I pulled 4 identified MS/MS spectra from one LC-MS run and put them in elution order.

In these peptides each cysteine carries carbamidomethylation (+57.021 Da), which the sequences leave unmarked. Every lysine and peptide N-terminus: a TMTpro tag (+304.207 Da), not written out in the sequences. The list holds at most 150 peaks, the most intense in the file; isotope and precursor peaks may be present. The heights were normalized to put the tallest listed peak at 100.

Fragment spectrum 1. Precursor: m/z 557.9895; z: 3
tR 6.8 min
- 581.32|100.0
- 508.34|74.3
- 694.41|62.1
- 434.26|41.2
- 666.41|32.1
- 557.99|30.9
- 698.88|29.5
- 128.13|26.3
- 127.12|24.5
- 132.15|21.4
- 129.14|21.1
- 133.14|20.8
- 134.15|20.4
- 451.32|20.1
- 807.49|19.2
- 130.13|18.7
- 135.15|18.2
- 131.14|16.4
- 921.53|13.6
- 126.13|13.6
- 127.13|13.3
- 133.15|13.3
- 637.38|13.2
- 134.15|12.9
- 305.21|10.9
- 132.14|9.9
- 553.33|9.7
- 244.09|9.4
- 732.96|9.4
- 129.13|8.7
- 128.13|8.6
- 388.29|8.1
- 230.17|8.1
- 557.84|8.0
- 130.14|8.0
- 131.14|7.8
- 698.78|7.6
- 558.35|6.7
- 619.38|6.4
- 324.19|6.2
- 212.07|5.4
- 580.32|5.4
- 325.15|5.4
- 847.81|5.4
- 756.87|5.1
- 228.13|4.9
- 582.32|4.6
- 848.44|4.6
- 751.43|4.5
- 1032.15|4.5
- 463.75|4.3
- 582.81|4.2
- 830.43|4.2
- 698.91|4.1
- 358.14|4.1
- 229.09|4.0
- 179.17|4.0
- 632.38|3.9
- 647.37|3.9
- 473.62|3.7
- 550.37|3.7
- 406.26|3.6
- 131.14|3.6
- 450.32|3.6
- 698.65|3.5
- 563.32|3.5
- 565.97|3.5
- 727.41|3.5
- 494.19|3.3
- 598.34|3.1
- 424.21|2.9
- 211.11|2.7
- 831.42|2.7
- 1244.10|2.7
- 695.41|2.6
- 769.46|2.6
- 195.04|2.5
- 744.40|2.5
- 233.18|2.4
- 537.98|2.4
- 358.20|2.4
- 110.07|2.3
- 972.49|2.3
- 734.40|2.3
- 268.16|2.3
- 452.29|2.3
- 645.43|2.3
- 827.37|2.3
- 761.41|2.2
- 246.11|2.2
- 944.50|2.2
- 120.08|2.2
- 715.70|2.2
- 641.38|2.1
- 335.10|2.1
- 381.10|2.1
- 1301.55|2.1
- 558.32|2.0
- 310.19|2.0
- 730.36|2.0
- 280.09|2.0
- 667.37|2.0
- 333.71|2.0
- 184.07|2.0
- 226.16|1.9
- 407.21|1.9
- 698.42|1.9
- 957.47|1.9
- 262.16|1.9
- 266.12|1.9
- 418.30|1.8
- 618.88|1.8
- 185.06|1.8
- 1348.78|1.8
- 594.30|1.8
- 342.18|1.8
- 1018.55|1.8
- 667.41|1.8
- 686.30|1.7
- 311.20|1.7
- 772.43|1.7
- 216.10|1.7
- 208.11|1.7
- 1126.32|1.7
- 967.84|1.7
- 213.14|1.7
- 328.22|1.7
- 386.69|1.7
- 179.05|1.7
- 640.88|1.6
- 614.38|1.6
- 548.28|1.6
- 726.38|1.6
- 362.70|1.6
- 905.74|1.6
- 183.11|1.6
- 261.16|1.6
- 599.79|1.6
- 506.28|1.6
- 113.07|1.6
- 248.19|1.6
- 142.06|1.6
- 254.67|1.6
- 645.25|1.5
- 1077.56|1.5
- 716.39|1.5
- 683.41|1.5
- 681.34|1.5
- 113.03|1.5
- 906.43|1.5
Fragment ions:
- b(2), 581.32
- y(2), 508.34
- b(3), 694.41
- b(1), 434.26
- a(3), 666.41
- parent(3+), 557.99
- reporter, 128.13
- reporter, 127.12
- reporter, 132.15
- reporter, 129.14
- reporter, 133.14
- reporter, 134.15
- y(1), 451.32
- b(4), 807.49
- reporter, 130.13
- reporter, 135.15
- reporter, 131.14
- b(5), 921.53
- reporter, 126.13
- reporter, 127.13
- reporter, 133.15
- y(3), 637.38
- reporter, 134.15
- cleaved tag, 305.21
- reporter, 132.14
- a(2), 553.33
- int. NE, 244.09
- reporter, 129.13
- reporter, 128.13
- reporter, 130.14
- reporter, 131.14
- y(3)-H2O, 619.38
- int. LN, 228.13
- b(2) isotope, 582.32
- y(5)-NH3, 848.44
- y(4), 751.43
- int. NNE, 358.14
- int. NN, 229.09
- a(1), 406.26
- reporter, 131.14
- b(2)-H2O, 563.32
- b(3) isotope, 695.41
- y(4)-NH3, 734.40
- imm F, 120.08
- parent(3+) isotope, 558.32
- y(3)-H2O(2+), 310.19
- y(1)(2+), 226.16
- int. LNN, 342.18
- b(6)-NH3, 1018.55
- int. NE-CO, 216.10
- y(2)(2+), 254.67
Candidate sequences:
  EFILNNEGK (99%)

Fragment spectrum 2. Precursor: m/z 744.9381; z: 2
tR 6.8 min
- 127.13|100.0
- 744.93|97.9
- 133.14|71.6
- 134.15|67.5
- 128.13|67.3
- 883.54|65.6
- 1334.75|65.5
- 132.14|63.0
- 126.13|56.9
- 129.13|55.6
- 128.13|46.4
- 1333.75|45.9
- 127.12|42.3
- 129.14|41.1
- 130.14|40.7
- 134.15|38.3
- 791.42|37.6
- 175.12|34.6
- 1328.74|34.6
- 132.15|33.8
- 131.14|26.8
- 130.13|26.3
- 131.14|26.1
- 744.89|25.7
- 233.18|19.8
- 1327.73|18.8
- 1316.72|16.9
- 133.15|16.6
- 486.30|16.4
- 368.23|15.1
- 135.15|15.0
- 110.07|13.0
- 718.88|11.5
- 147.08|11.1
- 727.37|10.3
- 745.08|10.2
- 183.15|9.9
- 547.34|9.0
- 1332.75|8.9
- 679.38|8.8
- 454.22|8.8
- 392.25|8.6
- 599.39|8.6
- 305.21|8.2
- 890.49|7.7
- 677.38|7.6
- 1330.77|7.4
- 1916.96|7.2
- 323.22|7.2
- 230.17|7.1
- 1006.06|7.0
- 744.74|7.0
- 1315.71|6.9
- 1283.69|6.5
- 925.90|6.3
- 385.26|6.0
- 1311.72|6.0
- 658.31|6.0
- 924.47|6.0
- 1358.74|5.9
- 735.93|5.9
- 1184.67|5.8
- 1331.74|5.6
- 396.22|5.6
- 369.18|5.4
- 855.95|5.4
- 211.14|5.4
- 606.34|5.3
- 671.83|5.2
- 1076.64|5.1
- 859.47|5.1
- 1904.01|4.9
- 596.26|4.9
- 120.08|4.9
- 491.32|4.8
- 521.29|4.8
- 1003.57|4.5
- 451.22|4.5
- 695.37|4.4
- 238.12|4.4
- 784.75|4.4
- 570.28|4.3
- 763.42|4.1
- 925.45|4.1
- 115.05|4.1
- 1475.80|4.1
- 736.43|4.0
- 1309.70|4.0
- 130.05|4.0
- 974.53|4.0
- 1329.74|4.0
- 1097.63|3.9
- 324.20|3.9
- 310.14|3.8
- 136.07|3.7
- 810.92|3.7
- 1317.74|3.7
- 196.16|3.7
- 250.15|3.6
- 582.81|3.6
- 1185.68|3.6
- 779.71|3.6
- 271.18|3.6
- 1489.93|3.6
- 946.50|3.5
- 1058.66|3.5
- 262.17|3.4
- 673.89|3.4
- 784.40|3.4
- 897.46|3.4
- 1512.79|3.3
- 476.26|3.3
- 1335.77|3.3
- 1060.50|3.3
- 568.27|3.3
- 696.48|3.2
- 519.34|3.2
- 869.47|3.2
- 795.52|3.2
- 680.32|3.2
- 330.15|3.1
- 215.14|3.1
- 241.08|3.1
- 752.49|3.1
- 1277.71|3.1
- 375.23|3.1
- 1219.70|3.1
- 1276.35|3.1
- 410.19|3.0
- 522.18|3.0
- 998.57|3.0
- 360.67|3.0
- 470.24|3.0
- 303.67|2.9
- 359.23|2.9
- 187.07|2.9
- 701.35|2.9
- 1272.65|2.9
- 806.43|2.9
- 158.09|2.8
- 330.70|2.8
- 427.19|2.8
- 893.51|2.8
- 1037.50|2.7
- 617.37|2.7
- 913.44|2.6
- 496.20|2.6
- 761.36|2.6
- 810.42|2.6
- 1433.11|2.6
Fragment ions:
- reporter, 127.13
- parent(2+), 744.93
- reporter, 133.14
- reporter, 134.15
- reporter, 128.13
- y(8), 883.54
- reporter, 132.14
- reporter, 126.13
- reporter, 129.13
- reporter, 128.13
- reporter, 127.12
- reporter, 129.14
- reporter, 130.14
- reporter, 134.15
- b(5), 791.42
- y(1), 175.12
- reporter, 132.15
- reporter, 131.14
- reporter, 130.13
- reporter, 131.14
- reporter, 133.15
- y(4), 486.30
- y(3)-NH3, 368.23
- reporter, 135.15
- b(1), 392.25
- y(5), 599.39
- cleaved tag, 305.21
- b(6), 890.49
- b(4), 677.38
- y(3), 385.26
- parent-H2O(2+), 735.93
- b(9)-NH3, 1184.67
- b(3), 606.34
- b(2), 491.32
- b(7), 1003.57
- a(5), 763.42
- parent-H2O(2+) isotope, 736.43
- y(10), 1097.63
- b(9)-NH3 isotope, 1185.68
- y(2)-NH3, 271.18
- y(9), 998.57
- y(1)-NH3, 158.09
Candidate sequences:
  SVDANVLTPIR (99%)

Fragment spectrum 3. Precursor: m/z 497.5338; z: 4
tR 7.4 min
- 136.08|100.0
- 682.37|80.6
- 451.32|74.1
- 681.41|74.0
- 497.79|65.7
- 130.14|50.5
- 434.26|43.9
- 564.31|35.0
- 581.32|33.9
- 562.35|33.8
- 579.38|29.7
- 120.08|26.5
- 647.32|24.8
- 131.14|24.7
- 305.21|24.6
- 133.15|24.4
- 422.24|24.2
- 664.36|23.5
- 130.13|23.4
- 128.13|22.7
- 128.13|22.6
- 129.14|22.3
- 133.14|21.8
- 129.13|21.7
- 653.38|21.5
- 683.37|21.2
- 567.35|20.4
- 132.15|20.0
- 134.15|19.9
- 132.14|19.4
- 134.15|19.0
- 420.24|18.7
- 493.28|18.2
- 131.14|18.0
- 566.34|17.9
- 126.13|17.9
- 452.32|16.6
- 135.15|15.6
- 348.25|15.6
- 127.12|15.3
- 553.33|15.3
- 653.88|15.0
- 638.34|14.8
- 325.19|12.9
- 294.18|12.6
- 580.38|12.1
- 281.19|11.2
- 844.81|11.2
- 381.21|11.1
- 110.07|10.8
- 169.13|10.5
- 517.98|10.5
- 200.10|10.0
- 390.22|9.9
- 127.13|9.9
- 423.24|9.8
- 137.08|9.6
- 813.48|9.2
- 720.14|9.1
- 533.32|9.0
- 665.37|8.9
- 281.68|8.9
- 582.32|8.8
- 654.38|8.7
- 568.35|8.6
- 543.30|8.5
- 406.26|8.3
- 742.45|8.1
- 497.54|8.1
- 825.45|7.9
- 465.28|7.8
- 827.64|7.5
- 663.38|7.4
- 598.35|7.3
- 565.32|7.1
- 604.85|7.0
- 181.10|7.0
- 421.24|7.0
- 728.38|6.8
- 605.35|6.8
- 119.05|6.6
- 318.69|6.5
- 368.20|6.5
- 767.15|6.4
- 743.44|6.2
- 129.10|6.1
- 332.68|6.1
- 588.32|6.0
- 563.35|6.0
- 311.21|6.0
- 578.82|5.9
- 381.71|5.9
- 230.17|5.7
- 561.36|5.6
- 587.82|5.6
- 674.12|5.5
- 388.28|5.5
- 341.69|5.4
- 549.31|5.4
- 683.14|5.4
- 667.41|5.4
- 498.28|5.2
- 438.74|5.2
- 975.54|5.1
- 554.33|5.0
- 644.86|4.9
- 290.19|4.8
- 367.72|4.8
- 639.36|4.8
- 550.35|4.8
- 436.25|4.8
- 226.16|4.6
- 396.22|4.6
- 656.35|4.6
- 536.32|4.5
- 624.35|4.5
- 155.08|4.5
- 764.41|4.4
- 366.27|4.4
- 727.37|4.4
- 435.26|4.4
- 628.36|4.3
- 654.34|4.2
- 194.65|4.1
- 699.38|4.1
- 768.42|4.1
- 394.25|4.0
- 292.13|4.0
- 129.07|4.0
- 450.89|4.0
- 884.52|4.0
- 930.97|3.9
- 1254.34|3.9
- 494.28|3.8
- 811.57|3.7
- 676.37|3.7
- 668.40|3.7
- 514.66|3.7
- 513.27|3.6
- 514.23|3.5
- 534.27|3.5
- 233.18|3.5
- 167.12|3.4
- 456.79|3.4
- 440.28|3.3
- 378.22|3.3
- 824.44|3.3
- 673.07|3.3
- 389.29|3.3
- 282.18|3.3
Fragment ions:
- imm Y, 136.08
- b(3), 682.37
- y(1), 451.32
- reporter, 130.14
- b(1), 434.26
- int. PPVQAA, 564.31
- b(2), 581.32
- y(2)-NH3, 562.35
- y(2), 579.38
- imm F, 120.08
- reporter, 131.14
- cleaved tag, 305.21
- reporter, 133.15
- int. PPVQ, 422.24
- b(3)-H2O, 664.36
- reporter, 130.13
- reporter, 128.13
- reporter, 128.13
- reporter, 129.14
- reporter, 133.14
- reporter, 129.13
- y(9)(2+), 653.38
- b(3) isotope, 683.37
- reporter, 132.15
- reporter, 134.15
- reporter, 132.14
- reporter, 134.15
- parent-NH3(4+), 493.28
- reporter, 131.14
- reporter, 126.13
- y(1) isotope, 452.32
- reporter, 135.15
- reporter, 127.12
- a(2), 553.33
- y(9)(2+) isotope, 653.88
- int. PVQ, 325.19
- int. PPV, 294.18
- y(2) isotope, 580.38
- int. QA, 200.10
- reporter, 127.13
- int. PPVQ isotope, 423.24
- imm Y isotope, 137.08
- y(4), 813.48
- b(3)-H2O isotope, 665.37
- y(2)-NH3(2+), 281.68
- b(2) isotope, 582.32
- y(9)(2+) 2nd isotope, 654.38
- a(1), 406.26
- y(3), 742.45
- int. PPVQAA isotope, 565.32
- y(8)(2+), 604.85
- y(8)(2+) isotope, 605.35
- y(3) isotope, 743.44
- y(2)-NH3 isotope, 563.35
- y(2)-H2O, 561.36
- b(6), 975.54
- a(2) isotope, 554.33
- y(9)-NH3(2+), 644.86
- y(2)(2+), 290.19
- y(1)(2+), 226.16
- int. PVQA, 396.22
- b(1) isotope, 435.26
- y(11)-H2O(2+), 768.42
- int. YQ, 292.13
- y(5), 884.52
- y(2)-NH3(2+) isotope, 282.18
Candidate sequences:
  EFTPPVQAAYQK (99%)

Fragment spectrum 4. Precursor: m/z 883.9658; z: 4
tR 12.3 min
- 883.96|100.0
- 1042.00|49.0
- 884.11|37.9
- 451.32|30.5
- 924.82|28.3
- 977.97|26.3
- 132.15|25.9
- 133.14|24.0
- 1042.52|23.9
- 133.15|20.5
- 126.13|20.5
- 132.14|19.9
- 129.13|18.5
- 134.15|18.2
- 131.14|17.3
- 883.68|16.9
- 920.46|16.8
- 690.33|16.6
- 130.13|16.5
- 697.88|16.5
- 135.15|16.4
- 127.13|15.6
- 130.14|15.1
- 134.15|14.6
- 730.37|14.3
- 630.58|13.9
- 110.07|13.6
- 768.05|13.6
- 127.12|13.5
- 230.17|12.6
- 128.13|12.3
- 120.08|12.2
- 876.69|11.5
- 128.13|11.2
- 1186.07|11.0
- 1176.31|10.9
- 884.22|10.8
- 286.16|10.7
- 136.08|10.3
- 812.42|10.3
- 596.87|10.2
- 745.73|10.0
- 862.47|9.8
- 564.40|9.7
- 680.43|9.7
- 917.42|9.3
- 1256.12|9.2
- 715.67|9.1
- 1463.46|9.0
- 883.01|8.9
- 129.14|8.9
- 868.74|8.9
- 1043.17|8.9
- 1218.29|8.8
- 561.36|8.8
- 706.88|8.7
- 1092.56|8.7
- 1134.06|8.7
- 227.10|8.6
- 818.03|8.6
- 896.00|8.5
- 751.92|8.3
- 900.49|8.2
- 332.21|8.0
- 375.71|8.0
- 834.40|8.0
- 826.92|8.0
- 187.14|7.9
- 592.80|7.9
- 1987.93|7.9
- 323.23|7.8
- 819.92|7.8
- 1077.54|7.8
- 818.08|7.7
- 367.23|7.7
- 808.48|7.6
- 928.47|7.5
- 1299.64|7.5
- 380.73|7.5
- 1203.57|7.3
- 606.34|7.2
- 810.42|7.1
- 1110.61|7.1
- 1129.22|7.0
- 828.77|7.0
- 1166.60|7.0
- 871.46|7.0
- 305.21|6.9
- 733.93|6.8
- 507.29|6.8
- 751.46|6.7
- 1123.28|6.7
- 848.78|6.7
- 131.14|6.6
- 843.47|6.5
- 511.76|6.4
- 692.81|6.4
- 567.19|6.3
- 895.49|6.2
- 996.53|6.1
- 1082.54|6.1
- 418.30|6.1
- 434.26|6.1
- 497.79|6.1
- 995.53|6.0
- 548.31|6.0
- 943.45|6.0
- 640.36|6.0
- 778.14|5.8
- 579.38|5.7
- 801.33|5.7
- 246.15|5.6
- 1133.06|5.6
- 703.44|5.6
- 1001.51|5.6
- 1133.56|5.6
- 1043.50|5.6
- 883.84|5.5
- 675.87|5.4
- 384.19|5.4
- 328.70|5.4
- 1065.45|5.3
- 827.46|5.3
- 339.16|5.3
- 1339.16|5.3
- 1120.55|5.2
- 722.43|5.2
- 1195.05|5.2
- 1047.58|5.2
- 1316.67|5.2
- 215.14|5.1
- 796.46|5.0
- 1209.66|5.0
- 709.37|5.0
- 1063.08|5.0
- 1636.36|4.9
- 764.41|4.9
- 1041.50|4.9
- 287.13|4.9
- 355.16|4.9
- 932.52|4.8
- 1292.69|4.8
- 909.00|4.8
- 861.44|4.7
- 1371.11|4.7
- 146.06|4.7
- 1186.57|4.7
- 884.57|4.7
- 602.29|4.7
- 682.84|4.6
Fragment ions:
- parent(4+), 883.96
- b(15)(2+), 1042.00
- y(1), 451.32
- b(14)(2+), 977.97
- reporter, 132.15
- reporter, 133.14
- reporter, 133.15
- reporter, 126.13
- reporter, 132.14
- reporter, 129.13
- reporter, 134.15
- reporter, 131.14
- b(13)(2+), 920.46
- reporter, 130.13
- reporter, 135.15
- reporter, 127.13
- reporter, 130.14
- reporter, 134.15
- b(3), 730.37
- reporter, 127.12
- reporter, 128.13
- imm F, 120.08
- reporter, 128.13
- parent(4+) isotope, 884.22
- imm Y, 136.08
- b(11)(2+), 812.42
- y(3), 680.43
- b(19)(2+), 1256.12
- reporter, 129.14
- y(2)-H2O, 561.36
- b(17)-H2O(2+) 2nd isotope, 1134.06
- y(3)-NH3(2+), 332.21
- y(4)-H2O(2+), 367.23
- b(20)(2+), 1299.64
- b(7), 1110.61
- cleaved tag, 305.21
- y(4), 751.46
- reporter, 131.14
- b(16)-H2O(2+), 1082.54
- y(2), 579.38
- b(17)-H2O(2+), 1133.06
- b(17)-H2O(2+) isotope, 1133.56
Candidate sequences:
  YFDLGLPNRDQTDDQVTIDSALATQK (99%)

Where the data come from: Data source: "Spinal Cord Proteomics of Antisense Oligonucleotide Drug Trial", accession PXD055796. Derived from Homo sapiens. Sample conditions: run type: fraction series; material: spinal cord tissue; extract: high-pH reversed-phase peptide fraction; fraction: 86. Protein cleavage by trypsin. Instrument: Orbitrap Astral (fragmentation by HCD).